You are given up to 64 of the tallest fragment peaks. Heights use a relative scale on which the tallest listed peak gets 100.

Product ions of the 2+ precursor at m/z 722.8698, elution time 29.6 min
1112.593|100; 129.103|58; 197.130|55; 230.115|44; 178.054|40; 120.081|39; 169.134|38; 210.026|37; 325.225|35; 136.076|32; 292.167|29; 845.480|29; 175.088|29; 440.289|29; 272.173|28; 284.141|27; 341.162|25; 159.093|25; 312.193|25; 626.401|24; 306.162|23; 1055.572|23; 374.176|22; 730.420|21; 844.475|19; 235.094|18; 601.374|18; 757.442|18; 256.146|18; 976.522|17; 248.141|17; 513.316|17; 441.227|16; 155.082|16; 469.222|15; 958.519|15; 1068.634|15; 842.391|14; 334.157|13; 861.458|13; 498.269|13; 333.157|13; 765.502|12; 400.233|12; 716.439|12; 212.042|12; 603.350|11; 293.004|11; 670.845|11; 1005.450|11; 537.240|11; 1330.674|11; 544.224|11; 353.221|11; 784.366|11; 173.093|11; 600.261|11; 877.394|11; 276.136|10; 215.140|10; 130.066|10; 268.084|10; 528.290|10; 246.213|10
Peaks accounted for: {"y2": 215.140, "y3": 312.193, "y4": 440.289, "y5": 603.350, "y6": 716.439, "y7": 845.480, "y8": 976.522, "b5": 469.222, "b6": 600.261, "b8": 842.391, "b9": 1005.450, "y2-H2O": 197.130, "y8-H2O": 958.519, "a5": 441.227, "immonium Y": 136.076, "immonium W": 159.093}
First choice: GAGPWMELYKPVP
Est. probability: 99%
Modified residues: none
Formula: C69H101N15O17S
Explained intensity: 24%
Bonds covered: 7 of 12
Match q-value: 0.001
Protein's organism: Kuenenia stuttgartiensis
Termini: one end was not made by the enzyme
Order taken from the database: G1-W5, V12-P13

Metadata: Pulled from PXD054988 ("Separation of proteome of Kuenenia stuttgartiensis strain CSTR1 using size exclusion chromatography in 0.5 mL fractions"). The sample was taken from Candidatus Kuenenia stuttgartensis. Cell extract of the anammox bacterium Kuenenia stuttgartiensis strain CSTR1 was separated by size exclusion chromatography into 0.5 mL fractions. Each fraction and the crude extract were analysed by shotgun proteomics to map protein elution profiles. Recorded for this sample: run type: fraction series; strain: CSTR1; material: cell extract; extract: size exclusion fraction F4 (0.5 mL); fraction: F4. Proteins were cut into peptides with trypsin. Instrument and fragmentation method: Orbitrap Fusion, HCD.